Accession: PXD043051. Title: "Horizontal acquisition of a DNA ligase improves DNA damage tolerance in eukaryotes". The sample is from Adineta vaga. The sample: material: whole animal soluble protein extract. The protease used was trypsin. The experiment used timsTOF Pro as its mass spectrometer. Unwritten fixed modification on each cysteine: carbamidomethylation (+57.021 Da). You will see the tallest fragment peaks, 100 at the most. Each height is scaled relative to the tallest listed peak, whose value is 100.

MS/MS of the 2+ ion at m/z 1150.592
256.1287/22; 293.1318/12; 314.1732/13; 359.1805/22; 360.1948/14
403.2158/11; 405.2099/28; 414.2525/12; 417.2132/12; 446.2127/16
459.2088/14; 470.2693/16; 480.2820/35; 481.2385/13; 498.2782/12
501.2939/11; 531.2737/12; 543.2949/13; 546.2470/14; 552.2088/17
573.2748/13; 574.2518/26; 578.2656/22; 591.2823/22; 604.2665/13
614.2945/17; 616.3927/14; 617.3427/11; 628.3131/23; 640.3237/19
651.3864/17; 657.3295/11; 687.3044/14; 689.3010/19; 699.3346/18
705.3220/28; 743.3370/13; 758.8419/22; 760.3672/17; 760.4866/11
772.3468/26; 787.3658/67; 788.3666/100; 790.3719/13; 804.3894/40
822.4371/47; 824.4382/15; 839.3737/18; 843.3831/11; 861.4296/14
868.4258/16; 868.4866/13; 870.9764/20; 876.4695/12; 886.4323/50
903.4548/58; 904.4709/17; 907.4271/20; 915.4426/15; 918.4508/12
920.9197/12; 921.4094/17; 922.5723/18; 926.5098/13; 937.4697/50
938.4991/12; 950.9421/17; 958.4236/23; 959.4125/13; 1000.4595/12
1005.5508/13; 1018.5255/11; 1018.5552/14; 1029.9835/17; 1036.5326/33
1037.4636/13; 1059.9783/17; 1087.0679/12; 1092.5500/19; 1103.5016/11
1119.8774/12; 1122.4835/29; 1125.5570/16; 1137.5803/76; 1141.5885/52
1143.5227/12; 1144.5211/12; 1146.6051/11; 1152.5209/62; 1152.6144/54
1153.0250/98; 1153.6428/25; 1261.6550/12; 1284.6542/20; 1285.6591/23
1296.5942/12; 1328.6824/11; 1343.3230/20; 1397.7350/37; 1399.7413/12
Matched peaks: b3 405.2099, y4 480.2820, b5-17 574.2518, b5 591.2823, b6-18 687.3044, b6 705.3220, b7-17 787.3658, b7 804.3894, y8 822.4371, b8-17 886.4323, b8 903.4548, y9 937.4697, y10-18 1018.5255, y10 1036.5326, y11 1137.5803, parent-18^2 1141.5885, y12 1284.6542, y12+i 1285.6591, y13 1397.7350
Match: QYLGENVVLFTVDGDGLGYLK
Conf.: 0.99
Modified residues: none | Intensity explained: 33% | Bond coverage: 11 of 20